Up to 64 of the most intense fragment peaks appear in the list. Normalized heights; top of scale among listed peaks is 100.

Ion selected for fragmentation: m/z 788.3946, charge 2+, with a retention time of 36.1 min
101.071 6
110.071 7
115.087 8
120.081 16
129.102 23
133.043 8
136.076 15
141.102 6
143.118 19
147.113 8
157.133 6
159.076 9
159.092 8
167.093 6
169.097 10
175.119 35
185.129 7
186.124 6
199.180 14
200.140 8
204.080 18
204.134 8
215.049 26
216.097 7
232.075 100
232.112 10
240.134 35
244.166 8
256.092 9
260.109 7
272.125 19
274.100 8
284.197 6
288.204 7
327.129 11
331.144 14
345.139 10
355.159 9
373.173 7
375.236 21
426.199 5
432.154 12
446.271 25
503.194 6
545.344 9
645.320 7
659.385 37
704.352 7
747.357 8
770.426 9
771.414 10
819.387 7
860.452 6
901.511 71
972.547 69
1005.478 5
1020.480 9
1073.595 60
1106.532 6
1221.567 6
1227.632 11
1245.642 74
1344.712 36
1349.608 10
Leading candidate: AC[Carbamidomethyl]VD[Carbamidomethyl]TALENVASLR (strong, 90%)
Calculated monoisotopic mass: 1574.7723 Da | Precursor mass error: +1.5 ppm | Share of listed intensity explained: 65% | Cleavages seen: 11 of 13 | Taxon: Equus caballus | Precursor neutral mass: 1574.775 Da | Order taken from the database: A1-C2, L7-E8
Peak annotations: 232.075 (b2); 1245.642 (y11); 901.511 (y8); 972.547 (y9); 1073.595 (y10); 659.385 (y6); 1344.712 (y12); 175.119 (y1); 446.271 (y4); 375.236 (y3); 272.125 (VD[Carbamidomethyl] internal); 204.080 (a2); 331.144 (b3); 432.154 (C[Carbamidomethyl]VD[Carbamidomethyl] internal); 327.129 (D[Carbamidomethyl]TA-H2O internal); 1227.632 (y11-H2O); 345.139 (D[Carbamidomethyl]TA internal); 545.344 (y5); 355.159 (VD[Carbamidomethyl]T-H2O internal); 159.076 (AS internal); 133.043 (immonium C(cam)); 373.173 (VD[Carbamidomethyl]T internal); 288.204 (y2); 185.129 (AL internal); 157.133 (AL-CO internal); 503.194 (b4)

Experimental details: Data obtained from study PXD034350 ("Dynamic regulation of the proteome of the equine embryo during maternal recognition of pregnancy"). In terms of species, the sample is from Equus caballus. The sample: material: embryo (conceptus). Proteolysis was carried out with trypsin. Recorded with HCD fragmentation (instrument: Q Exactive HF).